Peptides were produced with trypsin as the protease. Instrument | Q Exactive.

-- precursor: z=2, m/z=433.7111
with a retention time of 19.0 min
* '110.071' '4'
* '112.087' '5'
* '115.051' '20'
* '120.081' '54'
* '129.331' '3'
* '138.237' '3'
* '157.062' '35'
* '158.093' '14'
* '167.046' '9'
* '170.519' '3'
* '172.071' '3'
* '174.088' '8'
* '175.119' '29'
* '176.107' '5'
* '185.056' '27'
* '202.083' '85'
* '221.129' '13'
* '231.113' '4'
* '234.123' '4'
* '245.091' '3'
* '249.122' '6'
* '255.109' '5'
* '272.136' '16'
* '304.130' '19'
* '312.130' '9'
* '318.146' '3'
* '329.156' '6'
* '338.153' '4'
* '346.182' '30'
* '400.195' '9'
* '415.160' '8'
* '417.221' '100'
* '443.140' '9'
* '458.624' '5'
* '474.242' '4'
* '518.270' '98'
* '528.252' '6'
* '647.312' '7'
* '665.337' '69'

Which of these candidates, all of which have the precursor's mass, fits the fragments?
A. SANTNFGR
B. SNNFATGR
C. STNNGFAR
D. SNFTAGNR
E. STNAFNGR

Final answer: D, SNFTAGNR. The counts of b and y ions that match are 1 for A, 3 for B, 1 for C, 6 for D and 2 for E.

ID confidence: confident
Marked peaks: 112.087 = imm. R-NH3; 120.081 = imm. F; 158.093 = y1-NH3; 172.071 = int(GN); 174.088 = a2; 175.119 = y1; 185.056 = b2-NH3; 202.083 = b2; 221.129 = int(FT-CO); 231.113 = int(FT-H2O); 249.122 = int(FT); 272.136 = y2-NH3; 329.156 = y3-NH3; 346.182 = y3; 400.195 = y4-NH3; 417.221 = y4; 518.270 = y5; 665.337 = y6